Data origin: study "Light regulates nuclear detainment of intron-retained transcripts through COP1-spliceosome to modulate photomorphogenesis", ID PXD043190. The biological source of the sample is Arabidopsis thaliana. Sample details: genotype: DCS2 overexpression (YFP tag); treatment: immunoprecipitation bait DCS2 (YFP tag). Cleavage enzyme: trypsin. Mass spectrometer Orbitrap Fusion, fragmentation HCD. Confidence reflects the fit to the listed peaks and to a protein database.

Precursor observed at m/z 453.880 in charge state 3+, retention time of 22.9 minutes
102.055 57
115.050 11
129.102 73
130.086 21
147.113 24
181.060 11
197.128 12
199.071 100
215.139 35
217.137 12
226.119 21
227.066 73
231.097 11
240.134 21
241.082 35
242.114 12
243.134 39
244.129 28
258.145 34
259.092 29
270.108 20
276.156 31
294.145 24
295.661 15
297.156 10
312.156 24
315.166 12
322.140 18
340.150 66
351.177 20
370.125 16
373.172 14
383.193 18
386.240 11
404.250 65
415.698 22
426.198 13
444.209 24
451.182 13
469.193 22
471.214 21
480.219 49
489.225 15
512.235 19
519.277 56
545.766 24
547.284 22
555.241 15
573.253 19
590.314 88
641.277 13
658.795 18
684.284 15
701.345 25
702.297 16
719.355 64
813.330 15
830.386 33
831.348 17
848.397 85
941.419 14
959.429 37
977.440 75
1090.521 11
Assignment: AS(-h2o)ELEEEADKEK
Estimated probability: 0.50
Lower-ranked matches: ASE(-h2o)LEEEADKEK (confidence 0.35)
From protein: DEAD-box ATP-dependent RNA helicase 35 (RH35, Q9LU46) | Residues: 35-46 | Organism: Arabidopsis thaliana | Observed mass: 1358.618 Da
Interpreted peaks for the leading candidate:
102.055 57 immonium E
115.050 11 ?
129.102 73 y1-H2O
130.086 21 y1-NH3
147.113 24 y1
181.060 11 internal S(-h2o)E-H2O
197.128 12 ?
199.071 100 internal S(-h2o)E
215.139 35 internal EL-CO
217.137 12 ?
226.119 21 ?
227.066 73 ?
231.097 11 internal EE-CO
240.134 21 ?
241.082 35 internal EE-H2O
242.114 12 a3
243.134 39 internal EL
244.129 28 internal DK
258.145 34 y2-H2O
259.092 29 internal EE
270.108 20 b3
276.156 31 y2
294.145 24 internal S(-h2o)EL-H2O
295.661 15 y5^2
297.156 10 ?
312.156 24 internal S(-h2o)EL
315.166 12 internal ADK
322.140 18 ?
340.150 66 ?
351.177 20 y6-H2O^2
370.125 16 ?
373.172 14 internal DKE
383.193 18 b4
386.240 11 y3-H2O
404.250 65 y3
415.698 22 y7-H2O^2
426.198 13 ?
444.209 24 internal EADK
451.182 13 ?
469.193 22 ?
471.214 21 ?
480.219 49 y8-H2O^2
489.225 15 y8^2
512.235 19 b5
519.277 56 y4
545.766 24 y9^2
547.284 22 ?
555.241 15 ?
573.253 19 ?
590.314 88 y5
641.277 13 b6
658.795 18 ?
684.284 15 ?
701.345 25 y6-H2O
702.297 16 ?
719.355 64 y6
813.330 15 ?
830.386 33 y7-H2O
831.348 17 ?
848.397 85 y7
941.419 14 ?
959.429 37 y8-H2O
977.440 75 y8
1090.521 11 y9